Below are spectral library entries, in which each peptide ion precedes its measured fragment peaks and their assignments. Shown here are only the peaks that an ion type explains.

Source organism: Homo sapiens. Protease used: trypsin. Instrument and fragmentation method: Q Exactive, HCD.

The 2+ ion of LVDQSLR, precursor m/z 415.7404
60.045|9 immonium S
72.081|67 immonium V
84.045|7 immonium Q-17
86.097|100 immonium L/I
112.087|4 immonium R-17
158.092|5 y1-17
175.118|29 y1
183.112|3 int SL-18
185.164|40 a2
201.123|6 int SL
213.159|7 b2
244.091|3 int DQ
271.175|5 y2-17
288.202|17 y2
358.207|3 y3-17
375.233|3 y3
503.290|16 y4
601.291|4 y5-17
618.315|26 y5
717.385|8 y6
Est. probability: 99%

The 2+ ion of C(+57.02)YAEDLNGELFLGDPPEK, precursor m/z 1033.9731
147.112|2 y1
172.071|2 int NG
195.112|2 int PP
227.100|3 int PE
228.132|2 int LN
235.107|3 int YA
296.106|37 a2
316.113|3 int AED
324.100|14 b2
324.155|5 int PPE
373.207|13 y3
395.138|18 b3
452.249|6 y4-18
470.260|100 y4
479.177|2 int YAED
639.208|3 b5
642.314|5 y6
902.457|3 y8
1201.607|3 y11
Est. probability: 99%

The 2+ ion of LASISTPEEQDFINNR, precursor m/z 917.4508
157.133|14 a2
173.128|18 int SI-28
175.118|19 y1
185.128|35 b2
199.108|14 int TP
201.123|19 int SI
227.102|30 int PE
254.149|43 b3-18
272.134|10 y2-17
272.159|45 b3
356.144|27 int PEE
367.232|11 b4-18
516.287|11 y4
631.293|16 y10^2+
663.358|37 y5
1035.479|25 y8
1244.549|12 y10-17
1261.576|100 y10
1449.664|34 y12
Est. probability: 99%